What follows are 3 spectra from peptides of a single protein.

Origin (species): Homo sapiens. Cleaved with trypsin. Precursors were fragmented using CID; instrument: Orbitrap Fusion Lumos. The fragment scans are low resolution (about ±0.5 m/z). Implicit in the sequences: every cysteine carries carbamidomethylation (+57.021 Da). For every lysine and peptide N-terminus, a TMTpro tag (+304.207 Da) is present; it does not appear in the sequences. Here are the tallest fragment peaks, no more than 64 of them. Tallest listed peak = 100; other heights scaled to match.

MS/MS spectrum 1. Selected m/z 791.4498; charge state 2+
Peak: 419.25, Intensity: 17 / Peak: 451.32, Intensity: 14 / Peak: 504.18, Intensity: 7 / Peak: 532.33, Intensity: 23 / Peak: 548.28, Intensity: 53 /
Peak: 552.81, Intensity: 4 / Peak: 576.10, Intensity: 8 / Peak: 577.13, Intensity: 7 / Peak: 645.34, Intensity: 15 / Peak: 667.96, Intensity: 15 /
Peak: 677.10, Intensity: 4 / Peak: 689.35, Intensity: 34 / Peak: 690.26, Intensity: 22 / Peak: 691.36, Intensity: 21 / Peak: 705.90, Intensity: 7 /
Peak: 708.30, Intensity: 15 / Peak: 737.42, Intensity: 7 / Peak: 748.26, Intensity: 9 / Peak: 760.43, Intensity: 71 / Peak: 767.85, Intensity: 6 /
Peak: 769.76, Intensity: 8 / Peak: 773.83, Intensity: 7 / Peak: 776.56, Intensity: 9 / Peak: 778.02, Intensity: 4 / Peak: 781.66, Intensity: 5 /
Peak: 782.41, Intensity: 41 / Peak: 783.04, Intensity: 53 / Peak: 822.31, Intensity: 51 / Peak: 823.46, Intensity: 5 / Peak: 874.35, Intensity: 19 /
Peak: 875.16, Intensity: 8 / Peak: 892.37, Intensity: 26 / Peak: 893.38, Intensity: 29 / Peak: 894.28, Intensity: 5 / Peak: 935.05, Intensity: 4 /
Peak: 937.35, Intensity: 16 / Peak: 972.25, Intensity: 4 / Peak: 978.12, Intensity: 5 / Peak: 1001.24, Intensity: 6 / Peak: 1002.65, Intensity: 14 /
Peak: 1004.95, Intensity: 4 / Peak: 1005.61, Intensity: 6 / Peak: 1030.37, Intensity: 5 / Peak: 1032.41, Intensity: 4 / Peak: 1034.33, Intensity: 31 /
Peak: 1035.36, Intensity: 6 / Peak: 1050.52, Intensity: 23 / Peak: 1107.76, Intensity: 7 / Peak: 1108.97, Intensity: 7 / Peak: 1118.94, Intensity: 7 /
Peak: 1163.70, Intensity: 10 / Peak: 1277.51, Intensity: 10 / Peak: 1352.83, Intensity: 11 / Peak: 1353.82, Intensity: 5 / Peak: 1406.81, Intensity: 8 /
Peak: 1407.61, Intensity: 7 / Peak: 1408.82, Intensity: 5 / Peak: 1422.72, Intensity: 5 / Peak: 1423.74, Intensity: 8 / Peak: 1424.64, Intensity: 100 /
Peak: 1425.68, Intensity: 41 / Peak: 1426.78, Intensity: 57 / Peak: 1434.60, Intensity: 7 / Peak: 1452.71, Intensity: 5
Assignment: NILDNCPK
Est. probability: 99%
Matched peaks: 419.25 -> b1; 451.32 -> y1; 504.18 -> a2; 532.33 -> b2; 548.28 -> y2; 645.34 -> b3; 708.30 -> y3; 760.43 -> b4; 782.41 -> precursor-H2O++; 822.31 -> y4; 823.46 -> y4 isotope; 874.35 -> b5; 875.16 -> b5 isotope; 937.35 -> y5; 1032.41 -> y6-H2O; 1034.33 -> b6; 1035.36 -> b6 isotope; 1050.52 -> y6; 1163.70 -> y7

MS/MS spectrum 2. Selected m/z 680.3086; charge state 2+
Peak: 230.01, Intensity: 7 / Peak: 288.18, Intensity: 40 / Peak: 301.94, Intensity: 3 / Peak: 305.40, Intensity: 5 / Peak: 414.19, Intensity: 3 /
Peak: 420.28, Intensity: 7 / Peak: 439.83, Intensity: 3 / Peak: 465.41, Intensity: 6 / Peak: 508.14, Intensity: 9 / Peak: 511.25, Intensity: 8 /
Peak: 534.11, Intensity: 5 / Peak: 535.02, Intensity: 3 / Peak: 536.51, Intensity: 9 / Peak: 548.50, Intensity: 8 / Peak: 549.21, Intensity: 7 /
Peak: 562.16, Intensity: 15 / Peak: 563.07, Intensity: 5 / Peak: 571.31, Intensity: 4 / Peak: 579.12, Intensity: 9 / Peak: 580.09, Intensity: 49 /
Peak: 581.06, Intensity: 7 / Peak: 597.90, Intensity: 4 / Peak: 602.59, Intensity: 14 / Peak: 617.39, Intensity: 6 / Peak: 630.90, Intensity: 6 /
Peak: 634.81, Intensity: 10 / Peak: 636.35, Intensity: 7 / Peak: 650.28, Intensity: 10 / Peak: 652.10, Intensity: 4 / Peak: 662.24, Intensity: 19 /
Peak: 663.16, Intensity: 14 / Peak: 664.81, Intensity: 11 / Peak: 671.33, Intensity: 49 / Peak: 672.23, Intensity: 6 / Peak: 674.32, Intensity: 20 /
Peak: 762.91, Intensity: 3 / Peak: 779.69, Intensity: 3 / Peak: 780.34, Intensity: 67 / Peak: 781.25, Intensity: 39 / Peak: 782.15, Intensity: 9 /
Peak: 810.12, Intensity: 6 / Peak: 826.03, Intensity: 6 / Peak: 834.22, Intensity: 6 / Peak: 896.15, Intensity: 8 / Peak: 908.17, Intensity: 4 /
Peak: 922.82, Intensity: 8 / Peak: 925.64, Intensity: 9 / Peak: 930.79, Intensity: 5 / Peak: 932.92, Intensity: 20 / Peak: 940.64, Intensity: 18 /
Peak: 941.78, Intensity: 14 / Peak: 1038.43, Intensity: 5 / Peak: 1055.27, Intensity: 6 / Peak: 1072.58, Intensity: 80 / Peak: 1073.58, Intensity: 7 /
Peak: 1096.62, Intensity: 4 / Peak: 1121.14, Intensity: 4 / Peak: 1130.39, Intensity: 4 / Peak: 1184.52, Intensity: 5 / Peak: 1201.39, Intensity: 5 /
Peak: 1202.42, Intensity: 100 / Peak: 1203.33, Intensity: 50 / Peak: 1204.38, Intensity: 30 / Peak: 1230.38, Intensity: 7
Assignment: CDSNPCFR
Est. probability: 95%
Matched peaks: 562.16 -> b2-H2O or y4-NH3; 579.12 -> y4; 580.09 -> b2; 581.06 -> b2 isotope; 671.33 -> precursor-H2O++; 780.34 -> y6; 1038.43 -> b6

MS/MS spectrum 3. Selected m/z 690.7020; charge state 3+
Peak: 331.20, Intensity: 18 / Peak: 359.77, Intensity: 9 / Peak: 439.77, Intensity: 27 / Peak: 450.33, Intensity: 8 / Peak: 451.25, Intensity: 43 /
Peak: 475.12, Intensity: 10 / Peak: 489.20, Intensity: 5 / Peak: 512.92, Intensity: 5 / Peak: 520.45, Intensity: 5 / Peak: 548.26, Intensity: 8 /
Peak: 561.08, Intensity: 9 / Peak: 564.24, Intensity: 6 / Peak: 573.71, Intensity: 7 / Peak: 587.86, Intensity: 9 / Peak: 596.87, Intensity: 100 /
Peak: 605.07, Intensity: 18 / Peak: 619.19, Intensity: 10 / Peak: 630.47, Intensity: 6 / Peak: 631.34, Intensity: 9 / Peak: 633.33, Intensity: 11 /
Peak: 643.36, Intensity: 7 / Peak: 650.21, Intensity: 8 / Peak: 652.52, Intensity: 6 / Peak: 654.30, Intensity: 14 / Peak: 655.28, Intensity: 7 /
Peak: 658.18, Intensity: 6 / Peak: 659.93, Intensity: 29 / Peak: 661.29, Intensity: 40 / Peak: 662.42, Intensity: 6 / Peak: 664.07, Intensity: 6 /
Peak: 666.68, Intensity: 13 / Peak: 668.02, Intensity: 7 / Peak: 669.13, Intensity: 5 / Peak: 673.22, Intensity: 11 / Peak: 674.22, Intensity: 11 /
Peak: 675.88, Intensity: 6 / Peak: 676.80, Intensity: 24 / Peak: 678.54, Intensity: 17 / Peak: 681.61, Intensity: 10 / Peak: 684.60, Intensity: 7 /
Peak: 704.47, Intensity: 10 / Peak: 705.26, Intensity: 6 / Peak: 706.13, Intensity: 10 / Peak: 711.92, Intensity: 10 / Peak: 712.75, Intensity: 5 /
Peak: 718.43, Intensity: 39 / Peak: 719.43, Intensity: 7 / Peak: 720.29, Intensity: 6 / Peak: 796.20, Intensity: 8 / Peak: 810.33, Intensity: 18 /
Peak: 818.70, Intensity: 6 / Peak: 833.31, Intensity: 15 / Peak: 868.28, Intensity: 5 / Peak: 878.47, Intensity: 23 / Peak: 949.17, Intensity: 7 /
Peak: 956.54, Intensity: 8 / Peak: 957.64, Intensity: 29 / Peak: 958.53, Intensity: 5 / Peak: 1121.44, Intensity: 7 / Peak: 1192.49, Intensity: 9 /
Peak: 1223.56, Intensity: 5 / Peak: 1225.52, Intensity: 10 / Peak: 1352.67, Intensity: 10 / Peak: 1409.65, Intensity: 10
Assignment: NTIAECQACGPLK
Est. probability: 99%
Matched peaks: 331.20 -> y3++; 359.77 -> y4++; 439.77 -> y5++; 451.25 -> y1; 475.12 -> y6++; 561.08 -> b7++; 564.24 -> y2; 587.86 -> b8-H2O++; 596.87 -> b8++; 619.19 -> y8++; 633.33 -> b3; 643.36 -> y3-H2O; 661.29 -> y3; 662.42 -> y3 isotope; 676.80 -> b9++; 704.47 -> b4; 718.43 -> y4; 810.33 -> b12++; 833.31 -> b5; 878.47 -> y5; 1121.44 -> b7; 1192.49 -> b8; 1352.67 -> b9; 1409.65 -> b10

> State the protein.
Thrombospondin-4 (THBS4, P35443).

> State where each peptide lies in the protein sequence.
NTIAECQACGPLK (253-265), CDSNPCFR (290-297), NILDNCPK (577-584).

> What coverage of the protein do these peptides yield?
The peptides include 29 of the 961 residues of the protein (3%).